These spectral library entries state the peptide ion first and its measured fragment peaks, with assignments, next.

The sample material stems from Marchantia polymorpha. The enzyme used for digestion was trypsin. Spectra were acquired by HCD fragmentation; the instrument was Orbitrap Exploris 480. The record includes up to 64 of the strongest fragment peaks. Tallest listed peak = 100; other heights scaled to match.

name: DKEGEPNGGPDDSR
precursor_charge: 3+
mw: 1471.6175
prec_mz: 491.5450
mz_values: [122.493, 127.086, 129.102, 130.086, 137.034, 152.107, 155.081, 157.096, 158.092, 166.060, 175.119, 184.108, 187.071, 195.112, 209.092, 212.103, 226.118, 244.129, 262.151, 262.168, 268.127, 269.125, 270.108, 281.124, 295.132, 309.119, 316.113, 317.023, 319.641, 327.129, 328.113, 336.391, 338.290, 349.152, 355.161, 373.173, 377.177, 383.144, 430.193, 444.208, 449.187, 457.701, 472.204, 474.200, 541.226, 559.235, 572.235, 589.257, 646.279, 663.275, 703.301, 782.303, 800.318, 817.342, 897.378, 1377.738]
intensity_values: [4, 9, 34, 4, 4, 5, 5, 4, 7, 4, 8, 6, 5, 5, 17, 21, 19, 12, 100, 5, 6, 15, 9, 8, 53, 10, 4, 4, 4, 6, 7, 4, 4, 8, 10, 7, 34, 16, 7, 8, 11, 6, 5, 5, 8, 37, 5, 86, 25, 4, 34, 8, 11, 11, 5, 5]
ann: [null, "int. GP-CO", null, null, null, null, "int. GP", null, "y1-NH3", null, "y1", "int. PN-CO", "int. EG", null, null, "int. PN", "b2-H2O", "b2", "y2", null, null, "int. PNG", "int. GPD", null, "y5 2+", null, "int. EGE", null, "b6-H2O 2+", "int. GGPD", "int. PDD", null, null, null, "b3-H2O", "b3", "y3", null, "b4", "int. KEGE", "y9-NH3 2+", "y9 2+", null, null, "b5-H2O", "b5", "y5-NH3", "y5", "y6", null, "y7", null, "y8-NH3", "y8", null, null]
Estimated probability: 99%

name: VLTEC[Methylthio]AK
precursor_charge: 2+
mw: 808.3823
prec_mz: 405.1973
mz_values: [120.081, 129.102, 130.086, 136.076, 140.070, 141.102, 147.112, 168.065, 175.119, 185.092, 185.164, 187.144, 193.046, 197.128, 200.139, 203.102, 213.087, 213.159, 215.139, 218.149, 221.041, 228.631, 231.097, 241.081, 251.051, 279.046, 287.171, 300.118, 304.114, 319.142, 326.170, 344.181, 346.658, 350.083, 353.648, 362.083, 367.146, 369.662, 371.155, 373.219, 380.093, 390.077, 423.136, 433.121, 451.130, 456.254, 475.167, 478.178, 487.333, 493.177, 496.188, 517.260, 525.276, 536.217, 543.286, 546.203, 553.211, 564.215, 579.226, 597.236, 607.220, 616.377, 692.309, 710.319]
intensity_values: [2, 25, 12, 2, 1, 3, 30, 1, 2, 2, 97, 3, 2, 4, 6, 12, 2, 18, 4, 29, 2, 3, 39, 2, 1, 3, 1, 4, 1, 2, 6, 3, 2, 2, 1, 2, 57, 2, 5, 3, 27, 3, 2, 2, 6, 1, 2, 9, 1, 2, 19, 1, 2, 1, 3, 3, 2, 1, 3, 100, 11, 1, 15, 43]
ann: [null, "y1-H2O", "y1-NH3", null, null, null, "y1", null, null, null, "a2", "int. LT-CO", "int. C[Methylthio]A-CO", "int. LT-H2O", "y2-H2O", "int. TE-CO", "int. TE-H2O", "b2", "int. LT", "y2", "int. C[Methylthio]A", null, "int. TE", null, "int. EC[Methylthio]-CO", "int. EC[Methylthio]", null, null, null, null, "int. LTE-H2O", "int. LTE", "y6-H2O 2+", "int. EC[Methylthio]A", null, "int. TEC[Methylthio]-H2O", "y3", null, null, null, "int. TEC[Methylthio]", null, null, null, "int. TEC[Methylthio]A", null, null, "y4-H2O", null, "int. LTEC[Methylthio]", "y4", null, null, null, null, null, null, null, "y5-H2O", "y5", null, null, "y6-H2O", "y6"]
Estimated probability: 99%

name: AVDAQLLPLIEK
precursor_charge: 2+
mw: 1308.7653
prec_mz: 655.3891
mz_values: [120.081, 129.102, 133.061, 143.118, 147.113, 159.076, 171.113, 173.128, 183.149, 187.071, 200.103, 211.144, 215.102, 233.164, 243.134, 246.145, 258.108, 258.144, 276.155, 286.139, 301.114, 313.187, 315.129, 324.228, 357.176, 386.167, 389.239, 390.187, 409.218, 428.213, 437.213, 437.311, 453.270, 454.239, 485.236, 508.243, 541.297, 551.256, 572.763, 599.375, 636.346, 657.306, 658.297, 664.339, 666.282, 712.459, 722.324, 722.819, 765.349, 779.367, 785.852, 803.327, 825.543, 850.444, 874.399, 878.436, 902.393, 936.574, 953.600, 991.517, 1015.478, 1024.641, 1139.666, 1144.517]
intensity_values: [88, 7, 61, 85, 7, 11, 39, 9, 7, 15, 8, 19, 7, 10, 6, 8, 6, 10, 12, 46, 6, 6, 23, 18, 10, 5, 14, 9, 6, 15, 8, 7, 13, 6, 5, 5, 5, 19, 10, 100, 5, 6, 7, 17, 12, 38, 6, 8, 9, 43, 11, 10, 29, 7, 9, 31, 18, 10, 10, 6, 13, 8, 20, 7]
ann: [null, "y1-H2O", null, "a2", "y1", "int. DA-CO", "b2", null, "int. LP-CO", "int. DA", "int. AQ", "int. LP", "int. VD", null, "int. IE", null, null, "a3", "y2", "b3", null, "int. AQL", "int. DAQ", "int. LLP", "b4", null, "y3", null, null, "int. DAQL", null, "int. LLPL", "int. PLIE", null, "b5", null, null, null, null, "y5", null, null, null, null, null, "y6", null, null, null, null, null, null, "y7", null, null, null, null, "y8-NH3", "y8", null, null, "y9", "y10", null]
Estimated probability: 99%

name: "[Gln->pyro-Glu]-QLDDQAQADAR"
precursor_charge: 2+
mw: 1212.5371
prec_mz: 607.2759
mz_values: [120.081, 127.086, 129.102, 130.086, 133.061, 136.076, 147.113, 155.081, 158.092, 173.128, 175.119, 183.149, 185.055, 185.164, 197.128, 203.066, 211.144, 225.123, 231.061, 242.186, 243.133, 244.092, 246.156, 251.102, 256.129, 260.197, 283.139, 284.124, 294.181, 300.155, 340.150, 341.109, 348.154, 357.249, 359.119, 361.182, 369.212, 397.208, 409.172, 430.208, 432.219, 455.176, 472.204, 479.260, 482.297, 510.292, 542.265, 543.251, 558.301, 558.823, 560.278, 576.313, 583.234, 587.295, 631.315, 654.274, 704.408, 742.347, 759.373, 817.491, 874.402, 930.577, 1059.615, 1116.640]
intensity_values: [7, 10, 30, 10, 7, 7, 29, 38, 5, 6, 17, 9, 6, 7, 30, 7, 9, 19, 16, 6, 5, 11, 81, 5, 8, 6, 15, 81, 14, 12, 17, 9, 9, 72, 7, 16, 26, 47, 9, 8, 34, 19, 9, 7, 7, 11, 5, 14, 10, 12, 44, 100, 6, 8, 64, 10, 46, 15, 13, 39, 7, 19, 9, 29]
ann: [null, null, null, null, null, null, null, null, "y1-NH3", null, "y1", null, null, null, "a2", null, null, "b2", null, null, null, null, "y2", null, null, null, null, null, null, null, "b3", null, null, null, "int. DDQ", "y3", null, null, null, null, "y4", "b4", "int. LDDQ", null, null, null, "y5-H2O", "y5-NH3", null, null, "y5", null, "b5", null, "y6", "b6", null, "y7-NH3", "y7", null, "y8", null, null, null]
Estimated probability: 99%

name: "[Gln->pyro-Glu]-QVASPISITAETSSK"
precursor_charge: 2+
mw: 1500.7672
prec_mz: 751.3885
mz_values: [120.081, 129.102, 130.086, 131.081, 136.075, 141.066, 147.113, 159.076, 159.091, 171.112, 175.119, 183.113, 183.149, 185.092, 189.087, 193.097, 199.180, 211.144, 227.175, 234.145, 243.108, 254.149, 280.165, 282.144, 298.176, 302.133, 318.145, 321.176, 341.181, 345.224, 351.166, 369.176, 387.202, 393.249, 415.195, 420.223, 422.224, 448.218, 466.228, 474.267, 514.265, 551.265, 567.307, 571.284, 575.314, 579.312, 622.302, 688.398, 723.350, 785.427, 816.455, 836.436, 873.479, 905.452, 923.467, 930.499, 940.466, 940.964, 941.487, 1036.551, 1059.544, 1133.603, 1146.573, 1366.657]
intensity_values: [5, 11, 5, 20, 39, 8, 8, 12, 7, 5, 16, 10, 66, 5, 5, 5, 21, 17, 10, 6, 5, 6, 13, 16, 13, 6, 5, 9, 8, 9, 23, 21, 5, 5, 8, 6, 16, 12, 5, 11, 7, 12, 14, 5, 28, 6, 14, 21, 44, 5, 6, 18, 7, 7, 100, 27, 5, 11, 6, 15, 8, 47, 12, 9]
ann: [null, "y1-H2O", "y1-NH3", "int. AS-CO", null, "int. AS-H2O", "y1", "int. AS", null, "int. VA", null, "a2", "int. PI-CO", "int. SP", "int. TS", "b2-H2O", null, "int. PI", null, "y2", null, "a3", "int. SPI-H2O", "b3", "int. SPI", "int. TAE", null, "y3", "a4", null, "b4-H2O", "b4", null, null, null, null, "y4", "b5-H2O", "b5", null, null, "y5", "y11 2+", null, null, "b6", "y6", null, "y7", null, null, "y8", null, "y9-H2O", "y9", null, null, null, null, "y10", null, "y11", null, null]
Estimated probability: 99%

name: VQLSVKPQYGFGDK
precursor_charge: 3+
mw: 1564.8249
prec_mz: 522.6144
mz_values: [120.081, 129.102, 130.086, 136.076, 143.081, 147.113, 159.113, 173.128, 175.119, 183.113, 187.107, 194.081, 196.144, 197.128, 200.139, 200.619, 201.123, 211.107, 214.155, 224.139, 226.118, 228.134, 228.170, 244.092, 262.139, 282.180, 303.177, 319.161, 383.203, 389.181, 400.230, 456.215, 465.219, 466.229, 483.588, 513.314, 520.263, 540.208, 552.252, 565.275, 593.271, 613.313, 624.346, 641.371, 669.856, 681.310, 686.313, 699.319, 725.373, 756.398, 765.319, 783.330, 797.344, 812.404, 814.372, 876.389, 893.412, 911.424, 927.428, 1039.520, 1055.489, 1103.585, 1138.587, 1225.620]
intensity_values: [5, 100, 7, 4, 3, 10, 9, 3, 6, 3, 2, 7, 4, 8, 3, 6, 8, 14, 5, 2, 10, 31, 8, 2, 5, 5, 2, 8, 3, 3, 30, 7, 3, 5, 8, 7, 18, 2, 3, 3, 3, 9, 3, 4, 7, 4, 18, 5, 7, 5, 7, 2, 4, 3, 5, 3, 6, 84, 6, 12, 5, 2, 3, 4]
ann: ["immonium F", "y1-H2O", "y1-NH3", "immonium Y", null, "y1", "int. SV-CO", "int. LS-CO", null, "int. LS-H2O", "int. SV", null, null, null, "a2", null, "int. LS", "b2-NH3", null, null, "int. PQ", "b2", "int. VK", null, "y2", null, null, "y3", null, "int. PQY", null, "y8 2+", null, "y4", null, null, "y9 2+", null, null, null, "int. PQYGF", "y11 2+", "b11 2+", null, "y12 2+", null, "y6", null, "y13-NH3 2+", null, null, null, "y7-NH3", null, "y7", null, "y8-H2O", "y8", null, "y9", null, null, "y10", "y11"]
Estimated probability: 99%